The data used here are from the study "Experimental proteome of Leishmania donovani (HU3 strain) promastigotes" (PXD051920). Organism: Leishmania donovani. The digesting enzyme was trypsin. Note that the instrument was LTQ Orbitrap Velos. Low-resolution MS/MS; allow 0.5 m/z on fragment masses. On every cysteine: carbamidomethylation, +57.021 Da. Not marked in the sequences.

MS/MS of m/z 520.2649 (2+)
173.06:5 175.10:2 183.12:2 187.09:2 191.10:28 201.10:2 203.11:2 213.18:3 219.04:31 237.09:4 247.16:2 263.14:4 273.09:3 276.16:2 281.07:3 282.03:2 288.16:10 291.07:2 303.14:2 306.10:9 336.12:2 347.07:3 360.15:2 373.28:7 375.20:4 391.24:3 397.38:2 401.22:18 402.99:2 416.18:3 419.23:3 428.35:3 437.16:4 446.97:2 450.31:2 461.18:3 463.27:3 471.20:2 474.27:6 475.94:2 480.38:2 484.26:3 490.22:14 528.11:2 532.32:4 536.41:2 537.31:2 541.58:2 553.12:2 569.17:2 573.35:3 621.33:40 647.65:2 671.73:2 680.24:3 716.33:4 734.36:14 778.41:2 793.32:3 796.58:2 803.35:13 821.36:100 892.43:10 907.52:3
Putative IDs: {"FASIMDVEK": "99%"}
PTMs: none
Explained intensity: 72%
Neutral mass: 1038.515 Da
Residues whose order the peaks leave open: E8-K9
Explained peaks:
a(2): 191.10
b(2)-18: 201.10
b(2): 219.04
y(2): 276.16
b(3)-18: 288.16
b(3): 306.10
y(3): 375.20
a(4): 391.24
b(4)-18: 401.22
b(4): 419.23
y(4): 490.22
b(5)-18: 532.32
y(5): 621.33
y(6)-18: 716.33
y(6): 734.36
y(7)-18: 803.35
y(7): 821.36
y(8): 892.43